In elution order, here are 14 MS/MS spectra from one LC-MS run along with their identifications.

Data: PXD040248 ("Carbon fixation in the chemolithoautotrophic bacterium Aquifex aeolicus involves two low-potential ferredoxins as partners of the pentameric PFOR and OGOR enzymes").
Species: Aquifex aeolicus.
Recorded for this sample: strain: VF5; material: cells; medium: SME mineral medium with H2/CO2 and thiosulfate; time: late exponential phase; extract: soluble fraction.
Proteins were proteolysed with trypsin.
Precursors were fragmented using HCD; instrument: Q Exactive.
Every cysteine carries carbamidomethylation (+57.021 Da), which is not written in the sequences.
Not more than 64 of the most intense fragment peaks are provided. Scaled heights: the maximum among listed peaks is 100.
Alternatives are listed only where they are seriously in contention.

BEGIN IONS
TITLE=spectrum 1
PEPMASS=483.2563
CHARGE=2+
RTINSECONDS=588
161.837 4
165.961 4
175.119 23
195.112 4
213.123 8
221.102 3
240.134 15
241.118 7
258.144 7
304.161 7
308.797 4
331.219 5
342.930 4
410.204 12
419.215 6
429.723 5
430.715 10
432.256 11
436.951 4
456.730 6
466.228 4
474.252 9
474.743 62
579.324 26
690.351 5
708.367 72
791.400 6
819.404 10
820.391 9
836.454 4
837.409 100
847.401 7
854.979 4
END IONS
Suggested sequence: KEEFKER (0.99)
Calculated mass: 964.4978 Da; Error: +0.3 ppm; Explained intensity: 83%; Bonds covered: 6 of 6; Precursor neutral mass: 964.498 Da; Residues whose order the peaks leave open: none
Peaks accounted for:
175.12,y_1
240.13,b_2-18
241.12,b_2-17
258.14,b_2
304.16,y_2
410.20,y_6-18(2+)
419.22,y_6(2+)
432.26,y_3
474.25,precursor-18(2+)
474.74,precursor-17(2+)
579.32,y_4
690.35,y_5-18
708.37,y_5
791.40,b_6
819.40,y_6-18
820.39,y_6-17
837.41,y_6

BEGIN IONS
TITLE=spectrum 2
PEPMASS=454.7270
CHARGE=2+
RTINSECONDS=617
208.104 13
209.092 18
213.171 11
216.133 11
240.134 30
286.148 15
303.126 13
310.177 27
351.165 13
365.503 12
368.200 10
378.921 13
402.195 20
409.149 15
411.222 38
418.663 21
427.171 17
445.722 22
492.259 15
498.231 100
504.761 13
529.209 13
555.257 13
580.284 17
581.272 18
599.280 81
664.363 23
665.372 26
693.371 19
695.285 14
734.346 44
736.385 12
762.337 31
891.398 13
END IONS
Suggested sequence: REPDTYK (0.95)
Calculated mass: 907.4399 Da; Error: -0.5 ppm; Explained intensity: 49%; Bonds covered: 4 of 6; Precursor neutral mass: 907.439 Da; Residues whose order the peaks leave open: R1-E2, P3-D4
Peaks accounted for:
286.15,b_2
310.18,y_2
411.22,y_3
445.72,precursor-18(2+)
498.23,b_4
581.27,b_5-18
599.28,b_5
734.35,y_6-18
762.34,b_6

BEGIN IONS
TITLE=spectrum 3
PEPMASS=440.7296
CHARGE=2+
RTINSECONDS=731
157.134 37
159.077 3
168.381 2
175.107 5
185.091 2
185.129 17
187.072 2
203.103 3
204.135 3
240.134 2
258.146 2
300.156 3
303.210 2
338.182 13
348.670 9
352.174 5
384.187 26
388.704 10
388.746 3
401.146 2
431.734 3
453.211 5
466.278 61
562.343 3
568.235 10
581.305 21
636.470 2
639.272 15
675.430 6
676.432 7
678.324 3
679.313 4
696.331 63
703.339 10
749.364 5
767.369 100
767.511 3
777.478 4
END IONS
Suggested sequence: IADDYRK (0.99)
Calculated mass: 879.4450 Da; Error: -0.4 ppm; Explained intensity: 74%; Bonds covered: 4 of 6; Precursor neutral mass: 879.445 Da; Residues whose order the peaks leave open: Y5-K7
Peaks accounted for:
157.13,a_2
159.08,int AD-28
185.13,b_2
187.07,int AD
300.16,b_3
348.67,y_5(2+)
384.19,y_6(2+)
466.28,y_3
581.31,y_4
678.32,y_5-18
696.33,y_5
749.36,y_6-18
767.37,y_6

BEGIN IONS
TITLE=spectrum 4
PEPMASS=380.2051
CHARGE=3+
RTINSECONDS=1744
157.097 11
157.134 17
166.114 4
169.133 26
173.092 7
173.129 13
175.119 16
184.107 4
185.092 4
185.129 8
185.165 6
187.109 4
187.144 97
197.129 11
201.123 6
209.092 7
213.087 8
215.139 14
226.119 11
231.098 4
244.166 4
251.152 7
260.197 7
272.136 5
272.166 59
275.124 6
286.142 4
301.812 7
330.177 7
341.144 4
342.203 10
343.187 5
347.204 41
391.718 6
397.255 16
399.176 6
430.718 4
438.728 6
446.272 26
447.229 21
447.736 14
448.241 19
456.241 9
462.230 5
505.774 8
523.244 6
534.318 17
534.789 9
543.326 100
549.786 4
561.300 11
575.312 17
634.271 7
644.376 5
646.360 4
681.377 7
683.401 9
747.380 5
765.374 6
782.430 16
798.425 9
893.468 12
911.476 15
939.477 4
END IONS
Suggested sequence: AGVETFHHLK (0.99)
Calculated mass: 1137.5931 Da; Error: +0.3 ppm; Explained intensity: 16%; Bonds covered: 7 of 9; Precursor neutral mass: 1137.593 Da; Residues whose order the peaks leave open: A1-G2, L9-K10
Peaks accounted for:
260.20,y_2
391.72,y_6(2+)
397.26,y_3
447.23,y_7-18(2+)
456.24,y_7(2+)
505.77,y_8(2+)
534.32,y_4
681.38,y_5
782.43,y_6
893.47,y_7-18
911.48,y_7

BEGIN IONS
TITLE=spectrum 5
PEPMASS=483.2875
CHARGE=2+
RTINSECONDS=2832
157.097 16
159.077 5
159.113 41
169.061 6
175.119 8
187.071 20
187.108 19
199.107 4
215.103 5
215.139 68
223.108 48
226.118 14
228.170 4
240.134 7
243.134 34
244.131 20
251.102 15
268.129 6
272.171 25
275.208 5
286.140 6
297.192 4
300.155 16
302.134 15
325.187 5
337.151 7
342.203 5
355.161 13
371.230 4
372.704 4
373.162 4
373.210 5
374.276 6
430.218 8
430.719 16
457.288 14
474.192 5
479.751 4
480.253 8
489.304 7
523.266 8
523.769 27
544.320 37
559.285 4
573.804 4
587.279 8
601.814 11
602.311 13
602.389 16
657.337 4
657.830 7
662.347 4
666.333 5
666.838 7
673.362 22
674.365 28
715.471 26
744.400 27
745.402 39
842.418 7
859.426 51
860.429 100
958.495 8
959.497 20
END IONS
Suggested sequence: SYILDVKK (0.90)
Calculated mass: 964.5593 Da; Error: +1.2 ppm; Explained intensity: 14%; Bonds covered: 5 of 7; Precursor neutral mass: 964.560 Da; Residues whose order the peaks leave open: S1-Y2
Peaks accounted for:
223.11,a_2
251.10,b_2
275.21,y_2
374.28,y_3
489.30,y_4
602.39,y_5
673.36,b_6-18
715.47,y_6
Further peaks fit a co-eluting peptide: IEGVSVDAESGKPR, charge 3, m/z 481.92; its peaks: y_1 175.12, b_2 243.13, y_2 272.17, b_3 300.16, y_4 457.29, y_5 544.32, y_7 744.40, y_8 859.43, y_9 958.50

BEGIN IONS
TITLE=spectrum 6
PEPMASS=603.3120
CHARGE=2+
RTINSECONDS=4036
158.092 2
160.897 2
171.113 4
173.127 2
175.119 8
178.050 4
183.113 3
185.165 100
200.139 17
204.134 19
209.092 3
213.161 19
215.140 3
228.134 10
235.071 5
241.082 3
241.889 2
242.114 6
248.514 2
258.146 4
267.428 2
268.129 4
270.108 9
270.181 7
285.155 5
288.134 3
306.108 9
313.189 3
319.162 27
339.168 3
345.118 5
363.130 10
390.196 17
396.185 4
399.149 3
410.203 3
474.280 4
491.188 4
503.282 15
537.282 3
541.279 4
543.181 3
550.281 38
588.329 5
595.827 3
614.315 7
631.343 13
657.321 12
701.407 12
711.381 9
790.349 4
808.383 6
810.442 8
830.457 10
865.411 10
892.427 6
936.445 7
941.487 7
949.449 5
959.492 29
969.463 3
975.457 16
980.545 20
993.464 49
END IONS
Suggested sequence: IVGDVDFEGVR (0.90)
Calculated mass: 1204.6088 Da; Error: +0.5 ppm; Explained intensity: 32%; Bonds covered: 3 of 10; Precursor neutral mass: 1204.609 Da; Residues whose order the peaks leave open: I1-V2, D4-V10
Peaks accounted for:
158.09,y_1-17
175.12,y_1
185.17,a_2
213.16,b_2
270.18,b_3
936.45,y_8
975.46,y_9-18
993.46,y_9

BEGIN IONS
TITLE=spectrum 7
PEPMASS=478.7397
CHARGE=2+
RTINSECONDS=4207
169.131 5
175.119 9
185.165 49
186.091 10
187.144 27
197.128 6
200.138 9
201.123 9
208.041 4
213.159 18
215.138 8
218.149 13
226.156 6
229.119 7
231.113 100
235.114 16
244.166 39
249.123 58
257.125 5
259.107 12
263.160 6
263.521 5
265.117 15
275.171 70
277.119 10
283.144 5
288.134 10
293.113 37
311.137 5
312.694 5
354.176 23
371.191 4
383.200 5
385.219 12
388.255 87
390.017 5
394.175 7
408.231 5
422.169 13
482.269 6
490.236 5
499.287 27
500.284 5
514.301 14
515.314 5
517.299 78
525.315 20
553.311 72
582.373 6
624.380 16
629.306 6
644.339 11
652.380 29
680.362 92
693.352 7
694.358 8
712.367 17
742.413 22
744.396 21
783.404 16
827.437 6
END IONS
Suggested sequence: EFYELGAK (0.99)
Calculated mass: 955.4651 Da; Error: -0.3 ppm; Explained intensity: 40%; Bonds covered: 6 of 7; Precursor neutral mass: 955.465 Da; Residues whose order the peaks leave open: A7-K8
Peaks accounted for:
200.14,y_2-18
201.12,y_2-17
218.15,y_2
249.12,a_2
259.11,b_2-18
275.17,y_3
277.12,b_2
371.19,int ELGA
388.26,y_4
422.17,b_3-18
499.29,y_5-18
517.30,y_5
680.36,y_6
827.44,y_7
Further peaks fit a co-eluting peptide: VREPAVAGTFYPK, charge 3, m/z 478.93; its peaks: y_2 244.17, b_3 385.22, b_4 482.27, b_5 553.31, b_6 652.38, y_6 712.37, y_7 783.40

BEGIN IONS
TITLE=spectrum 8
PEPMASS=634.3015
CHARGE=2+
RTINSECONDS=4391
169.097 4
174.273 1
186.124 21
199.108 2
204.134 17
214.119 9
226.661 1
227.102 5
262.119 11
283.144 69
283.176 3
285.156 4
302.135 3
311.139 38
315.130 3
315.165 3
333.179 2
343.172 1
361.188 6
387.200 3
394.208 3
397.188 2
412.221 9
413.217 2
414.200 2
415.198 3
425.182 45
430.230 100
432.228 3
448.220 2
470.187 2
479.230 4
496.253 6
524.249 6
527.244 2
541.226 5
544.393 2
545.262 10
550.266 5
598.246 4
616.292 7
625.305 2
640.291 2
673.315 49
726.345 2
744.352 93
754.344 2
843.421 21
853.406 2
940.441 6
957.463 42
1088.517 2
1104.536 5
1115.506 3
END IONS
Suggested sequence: YFNVAGADPEGK (0.99)
Calculated mass: 1266.5881 Da; Error: +0.3 ppm; Explained intensity: 90%; Bonds covered: 10 of 11; Precursor neutral mass: 1266.588 Da; Residues whose order the peaks leave open: G11-K12
Peaks accounted for:
186.12,y_2-18
199.11,int PE-28
204.13,y_2
214.12,int NV
227.10,int PE
262.12,int FN
283.14,a_2
285.16,int NVA
311.14,b_2
315.13,int AGAD
315.17,y_3-18
333.18,y_3
361.19,int FNV
397.19,a_3
412.22,y_4-18
425.18,b_3
430.23,y_4
432.23,int FNVA
496.25,a_4
524.25,b_4
527.24,y_5-18
545.26,y_5
616.29,y_6
673.32,y_7
726.35,y_8-18
744.35,y_8
843.42,y_9
940.44,y_10-17
957.46,y_10
1104.54,y_11

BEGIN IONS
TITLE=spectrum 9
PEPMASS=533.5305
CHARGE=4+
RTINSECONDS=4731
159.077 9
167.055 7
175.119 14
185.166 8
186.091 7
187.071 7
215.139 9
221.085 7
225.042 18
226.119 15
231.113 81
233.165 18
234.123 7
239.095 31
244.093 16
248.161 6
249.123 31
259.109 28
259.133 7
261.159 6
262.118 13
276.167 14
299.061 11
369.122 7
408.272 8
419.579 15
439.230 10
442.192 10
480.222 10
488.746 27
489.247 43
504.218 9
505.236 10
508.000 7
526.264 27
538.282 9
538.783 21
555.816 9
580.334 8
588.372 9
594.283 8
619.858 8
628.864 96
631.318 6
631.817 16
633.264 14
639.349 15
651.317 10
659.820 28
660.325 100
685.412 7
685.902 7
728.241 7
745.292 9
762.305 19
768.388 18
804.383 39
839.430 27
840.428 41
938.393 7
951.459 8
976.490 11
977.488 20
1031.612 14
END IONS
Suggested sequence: NFNQEELPQTDVKEALKK (0.99)
Calculated mass: 2130.0957 Da; Error: -1.3 ppm; Explained intensity: 21%; Bonds covered: 9 of 17; Precursor neutral mass: 2130.093 Da; Residues whose order the peaks leave open: N1-F2, N3-Q4, T10-D11, V12-K13, E14-K18
Peaks accounted for:
234.12,a_2
262.12,b_2
408.27,y_7(2+)
419.58,y_11(3+)
442.19,int PQTD
504.22,b_4
580.33,y_10(2+)
588.37,y_5
619.86,y_11-18(2+)
628.86,y_11(2+)
633.26,b_5
685.41,y_12(2+)
762.31,b_6
1031.61,y_9
Further peaks fit a co-eluting peptide: EFGGEVHAEISYTR, charge 3, m/z 532.25; its peaks: y_1 175.12, y_2 276.17, y_3 439.23, y_4 526.26, y_5 639.35, y_6 768.39, y_7 839.43, y_8 976.49

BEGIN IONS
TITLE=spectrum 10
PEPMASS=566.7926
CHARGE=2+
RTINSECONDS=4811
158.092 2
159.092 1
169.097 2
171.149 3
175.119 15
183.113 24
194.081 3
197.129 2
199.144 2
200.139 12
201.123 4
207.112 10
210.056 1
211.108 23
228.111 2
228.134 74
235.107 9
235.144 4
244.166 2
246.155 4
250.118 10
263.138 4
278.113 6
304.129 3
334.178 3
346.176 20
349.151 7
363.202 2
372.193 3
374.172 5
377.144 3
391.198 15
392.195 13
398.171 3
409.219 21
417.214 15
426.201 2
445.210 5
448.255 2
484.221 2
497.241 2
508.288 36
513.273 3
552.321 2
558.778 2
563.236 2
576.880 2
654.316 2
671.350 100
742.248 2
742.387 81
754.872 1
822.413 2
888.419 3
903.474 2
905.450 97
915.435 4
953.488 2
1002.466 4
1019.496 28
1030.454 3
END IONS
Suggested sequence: LNYAYVYAR (0.99)
Calculated mass: 1131.5713 Da; Error: -0.6 ppm; Explained intensity: 83%; Bonds covered: 8 of 8; Precursor neutral mass: 1131.571 Da; Residues whose order the peaks leave open: none
Peaks accounted for:
158.09,y_1-17
175.12,y_1
200.14,a_2
207.11,int YA-28
211.11,b_2-17
228.13,b_2
235.11,int YA
235.14,int YV-28
246.16,y_2
250.12,int NY-28
263.14,int YV
278.11,int NY
334.18,int AYV
349.15,int NYA
363.20,a_3
374.17,b_3-17
391.20,b_3
392.20,y_3-17
398.17,int YAY
409.22,y_3
426.20,int YVY
445.21,b_4-17
497.24,int YAYV
508.29,y_4
671.35,y_5
742.39,y_6
888.42,y_7-17
905.45,y_7
1002.47,y_8-17
1019.50,y_8

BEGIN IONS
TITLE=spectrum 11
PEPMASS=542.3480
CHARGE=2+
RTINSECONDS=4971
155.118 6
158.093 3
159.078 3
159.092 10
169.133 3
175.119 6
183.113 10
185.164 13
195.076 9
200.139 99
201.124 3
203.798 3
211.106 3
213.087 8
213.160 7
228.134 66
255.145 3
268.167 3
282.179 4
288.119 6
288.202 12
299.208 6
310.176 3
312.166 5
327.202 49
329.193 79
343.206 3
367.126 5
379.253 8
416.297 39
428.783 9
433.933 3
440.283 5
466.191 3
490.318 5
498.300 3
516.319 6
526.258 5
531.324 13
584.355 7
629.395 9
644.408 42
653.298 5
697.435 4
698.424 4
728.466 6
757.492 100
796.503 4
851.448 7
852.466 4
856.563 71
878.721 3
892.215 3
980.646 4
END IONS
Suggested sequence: NLVIIDLRK (0.99)
Calculated mass: 1082.6812 Da; Error: +0.2 ppm; Explained intensity: 67%; Bonds covered: 5 of 8; Precursor neutral mass: 1082.681 Da; Residues whose order the peaks leave open: N1-L2, L7-K9
Peaks accounted for:
185.16,int LV-28
200.14,a_2
211.11,b_2-17
213.16,int LV
228.13,b_2
299.21,a_3
310.18,b_3-17
327.20,b_3
379.25,y_6(2+)
416.30,y_3
428.78,y_7(2+)
440.28,b_4
498.30,int IDLR
531.32,y_4
644.41,y_5
757.49,y_6
856.56,y_7

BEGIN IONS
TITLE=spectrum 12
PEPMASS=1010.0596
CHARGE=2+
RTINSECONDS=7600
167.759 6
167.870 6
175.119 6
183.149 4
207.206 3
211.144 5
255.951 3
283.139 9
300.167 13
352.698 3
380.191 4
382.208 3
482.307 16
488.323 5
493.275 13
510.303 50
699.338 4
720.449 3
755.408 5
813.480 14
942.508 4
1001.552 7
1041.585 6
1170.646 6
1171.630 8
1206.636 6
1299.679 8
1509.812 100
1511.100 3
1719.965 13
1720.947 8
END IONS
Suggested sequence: KGNPIPIEEVEPVESILR (0.99)
Calculated mass: 2018.1048 Da; Error: -0.1 ppm; Explained intensity: 87%; Bonds covered: 9 of 17; Precursor neutral mass: 2018.105 Da; Residues whose order the peaks leave open: K1-N3, P4-I5, P6-I7, P12-E14, S15-L17
Peaks accounted for:
175.12,y_1
183.15,int PI-28
211.14,int PI
283.14,b_3-17
300.17,b_3
380.19,b_4-17
382.21,int GNPI
482.31,a_5
488.32,y_4
493.28,b_5-17
510.30,b_5
720.45,b_7
755.41,y_13(2+)
813.48,y_7
942.51,y_8
1001.55,precursor-17(2+)
1041.59,y_9
1170.65,y_10
1206.64,b_11
1299.68,y_11
1509.81,y_13
1719.97,y_15

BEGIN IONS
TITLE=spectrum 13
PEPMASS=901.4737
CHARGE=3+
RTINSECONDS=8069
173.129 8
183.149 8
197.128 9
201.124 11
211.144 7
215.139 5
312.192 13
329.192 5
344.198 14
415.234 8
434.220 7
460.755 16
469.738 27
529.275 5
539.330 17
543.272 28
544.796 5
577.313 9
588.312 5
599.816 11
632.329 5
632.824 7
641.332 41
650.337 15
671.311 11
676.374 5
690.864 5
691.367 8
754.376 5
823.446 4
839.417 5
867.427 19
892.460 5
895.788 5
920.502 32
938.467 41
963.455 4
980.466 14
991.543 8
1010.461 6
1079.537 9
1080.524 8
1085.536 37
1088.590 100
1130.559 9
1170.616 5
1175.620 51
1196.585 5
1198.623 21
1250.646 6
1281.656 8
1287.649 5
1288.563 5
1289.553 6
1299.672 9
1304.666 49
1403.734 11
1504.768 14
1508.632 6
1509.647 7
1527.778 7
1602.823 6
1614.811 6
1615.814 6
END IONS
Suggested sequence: QAERGEPVAFITVESPAPFVTMGLR (0.98)
Calculated mass: 2701.3898 Da; Error: +3.5 ppm; Explained intensity: 78%; Bonds covered: 14 of 24; Precursor neutral mass: 2701.399 Da; Residues whose order the peaks leave open: Q1-E6, P7-V8, T21-R25
Peaks accounted for:
173.13,int TV-28
197.13,int PV
201.12,int TV
215.14,int IT
344.20,int PFV
415.23,int PVAF
434.22,b_8(2+)
460.76,y_8(2+)
469.74,b_9(2+)
543.27,b_10(2+)
544.80,y_10(2+)
577.31,y_5
588.31,y_11(2+)
599.82,b_11(2+)
641.33,b_12-18(2+)
650.34,b_12(2+)
671.31,b_6
676.37,y_6
690.86,b_13-18(2+)
691.37,b_13-17(2+)
823.45,y_7
867.43,b_8
895.79,precursor-17(3+)
920.50,y_8
938.47,b_9
991.54,y_9
1085.54,b_10
1088.59,y_10
1175.62,y_11
1198.62,b_11
1281.66,b_12-18
1299.67,b_12
1304.67,y_12
1403.73,y_13
1504.77,y_14
1527.78,b_14
1614.81,b_15
1615.81,b_15 13C

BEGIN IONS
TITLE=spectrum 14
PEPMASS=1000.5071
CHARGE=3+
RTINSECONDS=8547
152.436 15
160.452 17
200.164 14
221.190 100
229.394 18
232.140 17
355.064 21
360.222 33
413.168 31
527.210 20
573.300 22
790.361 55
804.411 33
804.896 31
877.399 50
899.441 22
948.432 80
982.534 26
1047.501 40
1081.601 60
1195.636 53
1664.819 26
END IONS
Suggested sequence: HYLGGLIEVVNPDAEVFVVASGCAAAQGR (0.90)
Calculated mass: 2998.4971 Da; Error: +0.8 ppm; Explained intensity: 60%; Bonds covered: 10 of 28; Precursor neutral mass: 2998.499 Da; Residues whose order the peaks leave open: H1-V9, P12-E15, V16-V18, G22-C23, A24-Q27, G28-R29
Peaks accounted for:
232.14,y_2
413.17,int PDAE
573.30,y_6
790.36,y_8
804.41,b_15(2+)
877.40,y_9
948.43,y_10
982.53,b_9
1047.50,y_11
1081.60,b_10
1195.64,b_11